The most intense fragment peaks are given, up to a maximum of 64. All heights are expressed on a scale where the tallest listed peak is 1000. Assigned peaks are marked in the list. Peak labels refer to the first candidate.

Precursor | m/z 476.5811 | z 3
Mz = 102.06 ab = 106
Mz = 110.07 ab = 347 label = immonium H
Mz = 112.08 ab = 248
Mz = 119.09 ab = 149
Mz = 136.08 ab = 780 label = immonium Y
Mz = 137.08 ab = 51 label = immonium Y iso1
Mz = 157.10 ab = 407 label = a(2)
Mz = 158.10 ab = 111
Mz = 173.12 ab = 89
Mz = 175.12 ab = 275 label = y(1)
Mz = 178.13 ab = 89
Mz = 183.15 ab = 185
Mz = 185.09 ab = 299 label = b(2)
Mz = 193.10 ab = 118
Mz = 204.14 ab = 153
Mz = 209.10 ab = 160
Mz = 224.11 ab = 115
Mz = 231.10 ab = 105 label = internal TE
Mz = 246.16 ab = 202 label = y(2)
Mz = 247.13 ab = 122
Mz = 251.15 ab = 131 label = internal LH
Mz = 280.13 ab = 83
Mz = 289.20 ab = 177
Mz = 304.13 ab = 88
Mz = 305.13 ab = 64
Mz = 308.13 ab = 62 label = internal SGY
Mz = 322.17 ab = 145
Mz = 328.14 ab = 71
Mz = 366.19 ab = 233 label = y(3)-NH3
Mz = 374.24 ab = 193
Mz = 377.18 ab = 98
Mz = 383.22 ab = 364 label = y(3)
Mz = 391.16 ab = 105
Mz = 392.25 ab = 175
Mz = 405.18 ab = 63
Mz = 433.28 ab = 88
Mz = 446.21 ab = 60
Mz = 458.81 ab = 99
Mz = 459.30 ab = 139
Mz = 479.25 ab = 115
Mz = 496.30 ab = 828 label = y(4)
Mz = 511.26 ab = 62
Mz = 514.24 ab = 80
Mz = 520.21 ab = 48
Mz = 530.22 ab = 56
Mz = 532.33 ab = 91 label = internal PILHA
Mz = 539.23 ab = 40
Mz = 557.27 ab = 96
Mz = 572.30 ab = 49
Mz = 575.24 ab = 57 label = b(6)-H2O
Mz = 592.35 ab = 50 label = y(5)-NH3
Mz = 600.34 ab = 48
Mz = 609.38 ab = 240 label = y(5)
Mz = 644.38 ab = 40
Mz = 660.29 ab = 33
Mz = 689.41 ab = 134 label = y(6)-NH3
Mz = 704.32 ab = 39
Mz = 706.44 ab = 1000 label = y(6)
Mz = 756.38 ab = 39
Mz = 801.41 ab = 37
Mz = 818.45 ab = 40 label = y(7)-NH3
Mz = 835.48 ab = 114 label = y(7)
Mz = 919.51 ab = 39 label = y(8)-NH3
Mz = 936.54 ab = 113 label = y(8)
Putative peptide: SPSGYTEPILHAR
Conf.: confident, 99%
Not ruled out: none
Elemental formula: C63H98N18O20
Monoisotopic mass: 1426.7205 Da
Mass error: +0.7 ppm
Share of listed intensity explained: 59%
Bonds covered: 9 of 12
Protein: Malate synthase G (glcB, P42450)
Position in protein: 719-731
Protein's organism: Corynebacterium glutamicum

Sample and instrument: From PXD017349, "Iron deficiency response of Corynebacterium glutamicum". Sample: Corynebacterium glutamicum ATCC 13032. Cells disrupted by bead beating; soluble proteins digested in solution with trypsin; ultrafiltered through a 10 kDa filter; nanoLC-MS/MS shotgun (DDA) and SWATH-MS on a TripleTOF 6600. Sample details: strain: ATCC 13032; genotype: wild type; material: cells; medium: glucose minimal medium; time: late exponential phase; treatment: regular iron; dose: 36 µM iron. Proteins were subjected to digestion with trypsin. Spectrometer: TripleTOF 6600.